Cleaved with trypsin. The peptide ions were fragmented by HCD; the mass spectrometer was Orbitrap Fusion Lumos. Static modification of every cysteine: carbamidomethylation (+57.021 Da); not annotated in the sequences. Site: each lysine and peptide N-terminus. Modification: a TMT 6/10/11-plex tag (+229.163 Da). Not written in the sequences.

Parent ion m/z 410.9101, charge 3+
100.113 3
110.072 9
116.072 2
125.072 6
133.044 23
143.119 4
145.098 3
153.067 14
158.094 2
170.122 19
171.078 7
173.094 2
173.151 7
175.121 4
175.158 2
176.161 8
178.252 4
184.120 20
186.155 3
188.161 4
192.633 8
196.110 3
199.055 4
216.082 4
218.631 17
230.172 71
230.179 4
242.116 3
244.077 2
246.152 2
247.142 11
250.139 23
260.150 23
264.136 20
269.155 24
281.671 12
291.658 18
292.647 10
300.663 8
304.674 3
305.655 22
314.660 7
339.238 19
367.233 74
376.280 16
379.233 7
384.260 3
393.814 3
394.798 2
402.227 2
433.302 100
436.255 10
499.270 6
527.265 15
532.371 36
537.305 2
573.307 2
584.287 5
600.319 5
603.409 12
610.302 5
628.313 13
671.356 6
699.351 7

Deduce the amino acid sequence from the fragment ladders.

The 3+ precursor at m/z 410.9101 corresponds to a neutral mass of 1229.708 Da.

From a start of water plus a proton (19.018), the y ions read from the C-terminal end:
y1 376.280: +357.262 = K(+229.16)
y2 433.302: +57.022 = G
y3 532.371: +99.069 = V
y4 603.409: +71.038 = A
Going from the last y ion to the whole peptide (MH+): 627.31 = an unresolved gap

Start at 1.007 (a proton) and follow the b series from the N-terminus:
b1 367.233: +366.226 = H with the terminal +229.16
b2 527.265: +160.032 = C(+57.02)
b3 628.313: +101.048 = T
b4 699.351: +71.038 = A
Last b ion to MH+ minus water: 513.35 = a gap, perhaps K(+229.16) + R

Result: HCTAVGK, 1229.696 Da (calculated).

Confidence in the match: secure, 98%
Peak labels: 433.302 (y2) | 367.233 (b1) | 230.172 (cleaved tag) | 532.371 (y3) | 133.044 (immonium C(cam)) | 305.655 (b3-H2O²⁺) | 184.120 (b1²⁺) | 264.136 (b2²⁺) | 339.238 (a1) | 376.280 (y1) | 527.265 (b2) | 628.313 (b3) | 603.409 (y4) | 110.072 (immonium H) | 314.660 (b3²⁺) | 699.351 (b4) | 499.270 (a2) | 671.356 (a4) | 610.302 (b3-H2O) | 600.319 (a3) | 145.098 (internal-TA-CO) | 173.094 (internal-TA)